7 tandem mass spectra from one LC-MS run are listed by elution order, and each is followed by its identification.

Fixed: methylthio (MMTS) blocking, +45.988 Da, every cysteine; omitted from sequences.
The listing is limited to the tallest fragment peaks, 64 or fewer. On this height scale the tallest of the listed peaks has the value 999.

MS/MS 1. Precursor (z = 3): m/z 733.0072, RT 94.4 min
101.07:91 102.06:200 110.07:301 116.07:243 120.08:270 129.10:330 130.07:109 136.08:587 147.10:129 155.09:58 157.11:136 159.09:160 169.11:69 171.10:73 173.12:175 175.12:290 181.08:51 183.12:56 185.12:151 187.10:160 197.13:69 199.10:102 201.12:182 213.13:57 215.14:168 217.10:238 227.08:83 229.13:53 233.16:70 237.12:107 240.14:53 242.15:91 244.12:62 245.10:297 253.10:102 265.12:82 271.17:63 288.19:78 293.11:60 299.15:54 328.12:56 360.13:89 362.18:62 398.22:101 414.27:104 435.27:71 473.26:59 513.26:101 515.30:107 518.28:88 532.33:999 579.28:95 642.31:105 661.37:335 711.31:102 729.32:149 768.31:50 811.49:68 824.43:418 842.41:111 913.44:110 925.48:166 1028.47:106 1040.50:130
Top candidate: LFHDESLADEDTYEPFLR (0.99)
Mods: none | Error: -0.6 ppm | Observed mass: 2196.000 Da
Peak identities:
101.07 91 n/a
102.06 200 immonium E
110.07 301 immonium H
116.07 243 n/a
120.08 270 immonium F
129.10 330 n/a
130.07 109 n/a
136.08 587 immonium Y
147.10 129 n/a
155.09 58 n/a
157.11 136 y1-H2O
159.09 160 n/a
169.11 69 n/a
171.10 73 n/a
173.12 175 n/a
175.12 290 y1
181.08 51 n/a
183.12 56 n/a
185.12 151 n/a
187.10 160 n/a
197.13 69 n/a
199.10 102 n/a
201.12 182 n/a
213.13 57 n/a
215.14 168 n/a
217.10 238 n/a
227.08 83 n/a
229.13 53 n/a
233.16 70 n/a
237.12 107 internal-TY-CO
240.14 53 n/a
242.15 91 n/a
244.12 62 n/a
245.10 297 n/a
253.10 102 n/a
265.12 82 internal-TY
271.17 63 n/a
288.19 78 n/a
293.11 60 internal-YE
299.15 54 n/a
328.12 56 n/a
360.13 89 n/a
362.18 62 n/a
398.22 101 b3
414.27 104 n/a
435.27 71 y3
473.26 59 n/a
513.26 101 n/a
515.30 107 y4-NH3
518.28 88 n/a
532.33 999 y4
579.28 95 n/a
642.31 105 n/a
661.37 335 y5
711.31 102 b6-H2O
729.32 149 b6
768.31 50 n/a
811.49 68 n/a
824.43 418 y6
842.41 111 b7
913.44 110 b8
925.48 166 y7
1028.47 106 b9
1040.50 130 y8

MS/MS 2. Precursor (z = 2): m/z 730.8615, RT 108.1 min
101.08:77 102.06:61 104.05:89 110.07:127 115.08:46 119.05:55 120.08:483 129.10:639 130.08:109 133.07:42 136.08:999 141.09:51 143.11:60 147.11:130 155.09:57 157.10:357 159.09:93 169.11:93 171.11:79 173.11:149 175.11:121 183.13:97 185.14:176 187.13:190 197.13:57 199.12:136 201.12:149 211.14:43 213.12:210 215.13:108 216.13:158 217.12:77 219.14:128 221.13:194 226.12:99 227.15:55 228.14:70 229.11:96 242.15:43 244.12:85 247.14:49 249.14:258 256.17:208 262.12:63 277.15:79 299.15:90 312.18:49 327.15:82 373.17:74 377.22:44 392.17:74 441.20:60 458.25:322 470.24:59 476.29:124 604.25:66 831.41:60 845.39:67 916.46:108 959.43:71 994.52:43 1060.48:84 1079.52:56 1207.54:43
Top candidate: TFKVPDPMYYIS (0.90)
Mods: none | Error: +1.9 ppm | Observed mass: 1459.708 Da
Peak identities:
101.08 77 n/a
102.06 61 n/a
104.05 89 immonium M
110.07 127 n/a
115.08 46 n/a
119.05 55 n/a
120.08 483 immonium F
129.10 639 n/a
130.08 109 n/a
133.07 42 n/a
136.08 999 immonium Y
141.09 51 n/a
143.11 60 n/a
147.11 130 n/a
155.09 57 n/a
157.10 357 n/a
159.09 93 n/a
169.11 93 n/a
171.11 79 n/a
173.11 149 n/a
175.11 121 n/a
183.13 97 n/a
185.14 176 n/a
187.13 190 n/a
197.13 57 n/a
199.12 136 n/a
201.12 149 n/a
211.14 43 n/a
213.12 210 n/a
215.13 108 n/a
216.13 158 n/a
217.12 77 n/a
219.14 128 y2
221.13 194 a2
226.12 99 n/a
227.15 55 n/a
228.14 70 n/a
229.11 96 n/a
242.15 43 n/a
244.12 85 n/a
247.14 49 n/a
249.14 258 n/a
256.17 208 n/a
262.12 63 n/a
277.15 79 n/a
299.15 90 n/a
312.18 49 n/a
327.15 82 n/a
373.17 74 n/a
377.22 44 b3
392.17 74 n/a
441.20 60 n/a
458.25 322 n/a
470.24 59 n/a
476.29 124 b4
604.25 66 internal-PDPMY
831.41 60 n/a
845.39 67 n/a
916.46 108 b8
959.43 71 n/a
994.52 43 n/a
1060.48 84 n/a
1079.52 56 b9
1207.54 43 n/a

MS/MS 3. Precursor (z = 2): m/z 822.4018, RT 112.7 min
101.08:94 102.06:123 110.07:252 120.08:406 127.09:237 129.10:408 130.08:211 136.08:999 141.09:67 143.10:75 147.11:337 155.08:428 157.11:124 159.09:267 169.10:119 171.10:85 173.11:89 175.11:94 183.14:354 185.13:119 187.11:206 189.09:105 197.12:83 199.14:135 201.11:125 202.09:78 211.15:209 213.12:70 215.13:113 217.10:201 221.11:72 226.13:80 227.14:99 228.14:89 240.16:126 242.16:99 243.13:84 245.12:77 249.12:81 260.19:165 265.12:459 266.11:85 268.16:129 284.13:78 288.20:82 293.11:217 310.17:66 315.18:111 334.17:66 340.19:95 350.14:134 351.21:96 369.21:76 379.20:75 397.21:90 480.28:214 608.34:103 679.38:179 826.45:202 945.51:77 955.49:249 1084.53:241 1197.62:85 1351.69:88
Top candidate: YEGPLEEFAQGYLK (0.99)
Mods: none | Error: +0.7 ppm | Observed mass: 1642.789 Da
Peak identities:
101.08 94 n/a
102.06 123 immonium E
110.07 252 n/a
120.08 406 immonium F
127.09 237 n/a
129.10 408 n/a
130.08 211 n/a
136.08 999 immonium Y
141.09 67 n/a
143.10 75 n/a
147.11 337 n/a
155.08 428 n/a
157.11 124 n/a
159.09 267 n/a
169.10 119 n/a
171.10 85 n/a
173.11 89 n/a
175.11 94 n/a
183.14 354 n/a
185.13 119 n/a
187.11 206 n/a
189.09 105 n/a
197.12 83 n/a
199.14 135 n/a
201.11 125 n/a
202.09 78 n/a
211.15 209 n/a
213.12 70 n/a
215.13 113 n/a
217.10 201 n/a
221.11 72 n/a
226.13 80 n/a
227.14 99 n/a
228.14 89 n/a
240.16 126 n/a
242.16 99 n/a
243.13 84 n/a
245.12 77 n/a
249.12 81 n/a
260.19 165 y2
265.12 459 a2
266.11 85 n/a
268.16 129 internal-GPL
284.13 78 n/a
288.20 82 n/a
293.11 217 b2
310.17 66 n/a
315.18 111 n/a
334.17 66 n/a
340.19 95 internal-PLE
350.14 134 n/a
351.21 96 n/a
369.21 76 n/a
379.20 75 n/a
397.21 90 internal-EGPL
480.28 214 y4
608.34 103 y5
679.38 179 y6
826.45 202 y7
945.51 77 n/a
955.49 249 y8
1084.53 241 y9
1197.62 85 y10
1351.69 88 y12

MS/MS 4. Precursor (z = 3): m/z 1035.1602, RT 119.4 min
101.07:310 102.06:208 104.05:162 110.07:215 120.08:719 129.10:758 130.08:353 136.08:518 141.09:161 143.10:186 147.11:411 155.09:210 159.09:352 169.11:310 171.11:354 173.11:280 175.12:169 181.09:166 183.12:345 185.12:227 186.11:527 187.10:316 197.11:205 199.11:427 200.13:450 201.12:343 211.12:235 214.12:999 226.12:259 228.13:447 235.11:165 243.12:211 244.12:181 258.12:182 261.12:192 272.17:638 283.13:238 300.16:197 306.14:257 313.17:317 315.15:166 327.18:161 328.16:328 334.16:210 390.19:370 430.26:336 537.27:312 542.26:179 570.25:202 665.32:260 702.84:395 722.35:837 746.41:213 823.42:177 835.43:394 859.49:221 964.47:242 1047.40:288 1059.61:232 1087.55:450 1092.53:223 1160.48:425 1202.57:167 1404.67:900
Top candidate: WIGPQGSDCGIVNVNIPTNGAEIGGAFGGEK (0.90)
Mods: only the fixed ones | Error: +1.6 ppm | Observed mass: 3102.459 Da
Peak identities:
101.07 310 n/a
102.06 208 n/a
104.05 162 n/a
110.07 215 n/a
120.08 719 immonium F
129.10 758 n/a
130.08 353 n/a
136.08 518 n/a
141.09 161 n/a
143.10 186 n/a
147.11 411 y1
155.09 210 n/a
159.09 352 immonium W
169.11 310 n/a
171.11 354 n/a
173.11 280 n/a
175.12 169 n/a
181.09 166 n/a
183.12 345 n/a
185.12 227 n/a
186.11 527 n/a
187.10 316 n/a
197.11 205 n/a
199.11 427 n/a
200.13 450 n/a
201.12 343 n/a
211.12 235 n/a
214.12 999 n/a
226.12 259 n/a
228.13 447 internal-IGG
235.11 165 n/a
243.12 211 n/a
244.12 181 n/a
258.12 182 n/a
261.12 192 n/a
272.17 638 a2
283.13 238 n/a
300.16 197 internal-EIG
306.14 257 n/a
313.17 317 n/a
315.15 166 n/a
327.18 161 n/a
328.16 328 internal-NVN
334.16 210 n/a
390.19 370 y4
430.26 336 n/a
537.27 312 y5
542.26 179 n/a
570.25 202 internal-PTNGAE
665.32 260 y7
702.84 395 y15²⁺
722.35 837 y8
746.41 213 n/a
823.42 177 n/a
835.43 394 y9
859.49 221 n/a
964.47 242 y10
1047.40 288 b10
1059.61 232 n/a
1087.55 450 n/a
1092.53 223 y12
1160.48 425 b11
1202.57 167 n/a
1404.67 900 y15

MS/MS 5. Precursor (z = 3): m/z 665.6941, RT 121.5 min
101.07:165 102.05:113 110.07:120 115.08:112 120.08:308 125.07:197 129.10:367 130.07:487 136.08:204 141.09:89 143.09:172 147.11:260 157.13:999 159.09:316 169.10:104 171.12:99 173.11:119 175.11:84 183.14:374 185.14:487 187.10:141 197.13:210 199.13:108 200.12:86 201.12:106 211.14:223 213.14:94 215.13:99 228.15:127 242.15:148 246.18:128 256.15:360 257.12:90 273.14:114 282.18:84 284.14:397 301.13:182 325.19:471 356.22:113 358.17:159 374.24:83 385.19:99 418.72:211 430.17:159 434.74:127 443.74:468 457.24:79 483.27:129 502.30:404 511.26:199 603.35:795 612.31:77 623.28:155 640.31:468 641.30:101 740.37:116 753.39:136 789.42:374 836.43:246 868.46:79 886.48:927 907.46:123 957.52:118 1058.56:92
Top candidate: ALPINWELTAPWTGAQVK (0.99)
Mods: none | Error: -1.0 ppm | Observed mass: 1994.060 Da
Peak identities:
101.07 165 n/a
102.05 113 immonium E
110.07 120 n/a
115.08 112 n/a
120.08 308 n/a
125.07 197 n/a
129.10 367 n/a
130.07 487 n/a
136.08 204 n/a
141.09 89 n/a
143.09 172 n/a
147.11 260 y1
157.13 999 a2
159.09 316 immonium W
169.10 104 n/a
171.12 99 n/a
173.11 119 n/a
175.11 84 n/a
183.14 374 n/a
185.14 487 n/a
187.10 141 n/a
197.13 210 n/a
199.13 108 n/a
200.12 86 n/a
201.12 106 n/a
211.14 223 n/a
213.14 94 n/a
215.13 99 n/a
228.15 127 n/a
242.15 148 n/a
246.18 128 y2
256.15 360 n/a
257.12 90 n/a
273.14 114 n/a
282.18 84 n/a
284.14 397 n/a
301.13 182 n/a
325.19 471 internal-PIN
356.22 113 n/a
358.17 159 n/a
374.24 83 y3
385.19 99 internal-PWT
418.72 211 n/a
430.17 159 internal-NWE
434.74 127 y8-H2O²⁺
443.74 468 y8²⁺
457.24 79 n/a
483.27 129 n/a
502.30 404 y5
511.26 199 internal-PINW
603.35 795 y6
612.31 77 n/a
623.28 155 n/a
640.31 468 internal-PINWE
641.30 101 internal-PWTGAQ
740.37 116 n/a
753.39 136 internal-PINWEL
789.42 374 y7
836.43 246 n/a
868.46 79 y8-H2O
886.48 927 y8
907.46 123 n/a
957.52 118 y9
1058.56 92 y10

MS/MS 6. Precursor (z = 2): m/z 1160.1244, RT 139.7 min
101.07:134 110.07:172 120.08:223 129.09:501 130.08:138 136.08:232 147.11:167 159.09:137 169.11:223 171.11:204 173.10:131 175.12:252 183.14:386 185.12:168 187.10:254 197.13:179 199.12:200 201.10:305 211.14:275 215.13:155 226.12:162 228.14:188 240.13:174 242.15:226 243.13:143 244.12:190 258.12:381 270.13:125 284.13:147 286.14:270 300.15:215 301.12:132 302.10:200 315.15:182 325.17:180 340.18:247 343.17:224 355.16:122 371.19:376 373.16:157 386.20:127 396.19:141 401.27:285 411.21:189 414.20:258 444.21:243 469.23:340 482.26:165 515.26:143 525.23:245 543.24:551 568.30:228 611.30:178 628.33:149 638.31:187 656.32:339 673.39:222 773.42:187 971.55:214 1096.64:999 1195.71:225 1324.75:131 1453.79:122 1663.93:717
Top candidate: GDLGAELPIEEVPLLQEDIIR (0.99)
Mods: none | Error: -1.2 ppm | Observed mass: 2318.234 Da
Peak identities:
101.07 134 n/a
110.07 172 n/a
120.08 223 n/a
129.09 501 n/a
130.08 138 n/a
136.08 232 n/a
147.11 167 n/a
159.09 137 n/a
169.11 223 n/a
171.11 204 n/a
173.10 131 n/a
175.12 252 y1
183.14 386 n/a
185.12 168 n/a
187.10 254 n/a
197.13 179 n/a
199.12 200 n/a
201.10 305 n/a
211.14 275 n/a
215.13 155 n/a
226.12 162 n/a
228.14 188 n/a
240.13 174 n/a
242.15 226 n/a
243.13 143 n/a
244.12 190 n/a
258.12 381 n/a
270.13 125 n/a
284.13 147 n/a
286.14 270 b3
300.15 215 n/a
301.12 132 n/a
302.10 200 n/a
315.15 182 n/a
325.17 180 n/a
340.18 247 internal-ELP
343.17 224 n/a
355.16 122 n/a
371.19 376 internal-LQE
373.16 157 n/a
386.20 127 a5
396.19 141 b5-H2O
401.27 285 n/a
411.21 189 n/a
414.20 258 b5
444.21 243 n/a
469.23 340 internal-PIEE
482.26 165 n/a
515.26 143 n/a
525.23 245 b6-H2O
543.24 551 b6
568.30 228 internal-PIEEV
611.30 178 n/a
628.33 149 y5-NH3
638.31 187 b7-H2O
656.32 339 b7
673.39 222 n/a
773.42 187 y6
971.55 214 n/a
1096.64 999 y9
1195.71 225 y10
1324.75 131 y11
1453.79 122 y12
1663.93 717 y14

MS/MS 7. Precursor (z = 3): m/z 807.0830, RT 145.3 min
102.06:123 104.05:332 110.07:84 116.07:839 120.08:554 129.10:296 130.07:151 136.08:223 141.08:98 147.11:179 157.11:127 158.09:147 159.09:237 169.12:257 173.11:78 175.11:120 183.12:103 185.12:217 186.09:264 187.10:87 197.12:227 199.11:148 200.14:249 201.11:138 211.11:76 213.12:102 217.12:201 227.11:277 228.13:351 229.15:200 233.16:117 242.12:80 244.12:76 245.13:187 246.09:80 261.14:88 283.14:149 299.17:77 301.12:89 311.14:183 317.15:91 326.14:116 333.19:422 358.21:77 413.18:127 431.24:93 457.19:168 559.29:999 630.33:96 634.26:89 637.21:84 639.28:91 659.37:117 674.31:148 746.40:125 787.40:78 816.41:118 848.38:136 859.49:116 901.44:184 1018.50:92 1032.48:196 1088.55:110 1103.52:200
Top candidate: VPFLDKEFINIAMNIDPEWK (0.90)
Mods: none | Error: -0.9 ppm | Species: Solanum tuberosum | Observed mass: 2418.227 Da
Peak identities:
102.06 123 immonium E
104.05 332 immonium M
110.07 84 n/a
116.07 839 n/a
120.08 554 immonium F
129.10 296 n/a
130.07 151 n/a
136.08 223 n/a
141.08 98 n/a
147.11 179 y1
157.11 127 n/a
158.09 147 n/a
159.09 237 immonium W
169.12 257 n/a
173.11 78 n/a
175.11 120 n/a
183.12 103 n/a
185.12 217 n/a
186.09 264 n/a
187.10 87 n/a
197.12 227 n/a
199.11 148 n/a
200.14 249 n/a
201.11 138 n/a
211.11 76 n/a
213.12 102 n/a
217.12 201 n/a
227.11 277 n/a
228.13 351 n/a
229.15 200 n/a
233.16 117 n/a
242.12 80 n/a
244.12 76 n/a
245.13 187 n/a
246.09 80 n/a
261.14 88 n/a
283.14 149 n/a
299.17 77 internal-NIA
301.12 89 n/a
311.14 183 n/a
317.15 91 n/a
326.14 116 n/a
333.19 422 y2
358.21 77 internal-PFL
413.18 127 internal-PEW
431.24 93 n/a
457.19 168 n/a
559.29 999 y4
630.33 96 n/a
634.26 89 n/a
637.21 84 n/a
639.28 91 n/a
659.37 117 n/a
674.31 148 y5
746.40 125 n/a
787.40 78 y6
816.41 118 n/a
848.38 136 n/a
859.49 116 n/a
901.44 184 y7
1018.50 92 n/a
1032.48 196 y8
1088.55 110 n/a
1103.52 200 y9

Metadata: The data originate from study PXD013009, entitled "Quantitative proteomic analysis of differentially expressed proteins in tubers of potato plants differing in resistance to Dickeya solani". The sample analysed here came from Solanum tuberosum. Recorded for this sample: material: tuber tissue. Cleavage enzyme: trypsin. Data acquired on Q Exactive.